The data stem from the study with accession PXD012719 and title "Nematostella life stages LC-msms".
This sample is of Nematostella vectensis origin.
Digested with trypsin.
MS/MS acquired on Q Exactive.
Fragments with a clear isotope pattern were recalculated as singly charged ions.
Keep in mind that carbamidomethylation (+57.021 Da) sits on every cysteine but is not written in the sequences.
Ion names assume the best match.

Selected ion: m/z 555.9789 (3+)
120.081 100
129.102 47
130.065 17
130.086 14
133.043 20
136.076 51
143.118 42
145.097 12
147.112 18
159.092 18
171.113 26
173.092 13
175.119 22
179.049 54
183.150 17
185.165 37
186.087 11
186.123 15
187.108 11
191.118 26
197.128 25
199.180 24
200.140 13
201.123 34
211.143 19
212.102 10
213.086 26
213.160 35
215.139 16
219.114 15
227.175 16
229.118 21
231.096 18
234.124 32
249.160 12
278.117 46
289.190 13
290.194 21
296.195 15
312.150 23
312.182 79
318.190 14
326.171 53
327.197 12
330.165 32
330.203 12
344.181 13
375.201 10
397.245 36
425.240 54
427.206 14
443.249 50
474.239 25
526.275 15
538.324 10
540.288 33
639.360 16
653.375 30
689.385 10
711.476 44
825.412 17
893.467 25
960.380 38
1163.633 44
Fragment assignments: 175.119 y1 +R, 312.182 y2 +H, 427.206 y3 +D, 540.288 y4 +I, 653.375 y5 +I, 1163.633 y10, 375.201 b3 +NFL, 318.190 y5-H2O^2+, 639.360 b6-H2O, 234.124 a2, 212.102 internal-PGG, 120.081 immonium F, 159.092 immonium W
Best hit: NFLKPGGWLIIDHR
Assignment confidence: near certain
PTMs: none; Chemical formula: C79H120N22O18; Calculated monoisotopic mass: 1664.9151 Da; Precursor error: -0.1 ppm; Matched intensity: 25%; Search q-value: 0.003; Protein match: Glycine N-methyltransferase (NEMVEDRAFT_v1g173936, A7SSQ7); Location: 164-177; Protein's organism: Nematostella vectensis; Neutral mass: 1664.915 Da; Order not shown by the fragments: N1-L3, P5-L9